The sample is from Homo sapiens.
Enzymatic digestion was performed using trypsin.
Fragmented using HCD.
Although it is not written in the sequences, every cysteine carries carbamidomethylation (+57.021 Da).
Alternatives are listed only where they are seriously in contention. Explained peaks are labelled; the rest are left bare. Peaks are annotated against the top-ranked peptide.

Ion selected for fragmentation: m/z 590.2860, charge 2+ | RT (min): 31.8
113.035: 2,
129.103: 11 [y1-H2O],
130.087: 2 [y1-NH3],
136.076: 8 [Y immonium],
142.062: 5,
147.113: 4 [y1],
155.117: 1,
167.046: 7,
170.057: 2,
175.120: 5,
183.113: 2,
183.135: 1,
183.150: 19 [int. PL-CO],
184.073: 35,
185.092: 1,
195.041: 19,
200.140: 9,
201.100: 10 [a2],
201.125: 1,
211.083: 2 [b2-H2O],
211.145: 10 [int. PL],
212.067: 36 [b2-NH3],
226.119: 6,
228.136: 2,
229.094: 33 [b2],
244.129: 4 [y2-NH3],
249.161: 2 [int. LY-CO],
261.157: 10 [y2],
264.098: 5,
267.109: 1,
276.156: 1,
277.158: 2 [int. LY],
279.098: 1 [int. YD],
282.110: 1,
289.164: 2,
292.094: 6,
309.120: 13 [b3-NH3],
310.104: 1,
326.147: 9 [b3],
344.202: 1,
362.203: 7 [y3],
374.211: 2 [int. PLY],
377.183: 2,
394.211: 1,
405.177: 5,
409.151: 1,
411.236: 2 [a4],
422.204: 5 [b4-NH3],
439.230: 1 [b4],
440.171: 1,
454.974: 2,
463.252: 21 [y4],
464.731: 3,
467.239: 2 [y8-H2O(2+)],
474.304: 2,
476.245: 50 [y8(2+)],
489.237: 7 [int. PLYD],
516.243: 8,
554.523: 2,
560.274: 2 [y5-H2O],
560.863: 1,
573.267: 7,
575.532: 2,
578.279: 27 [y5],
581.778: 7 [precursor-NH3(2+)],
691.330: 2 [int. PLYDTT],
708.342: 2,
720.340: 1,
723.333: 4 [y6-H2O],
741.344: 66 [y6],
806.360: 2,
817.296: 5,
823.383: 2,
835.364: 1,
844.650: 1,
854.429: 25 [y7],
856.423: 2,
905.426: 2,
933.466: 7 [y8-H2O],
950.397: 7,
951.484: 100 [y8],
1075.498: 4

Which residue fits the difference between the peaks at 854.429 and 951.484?
The distance between the peaks is 97.055, which fits the residue mass of proline (P), 97.053.

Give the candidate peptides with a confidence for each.
NNPLYDTTNK
ID confidence: very strong, 99%
Other possibilities: none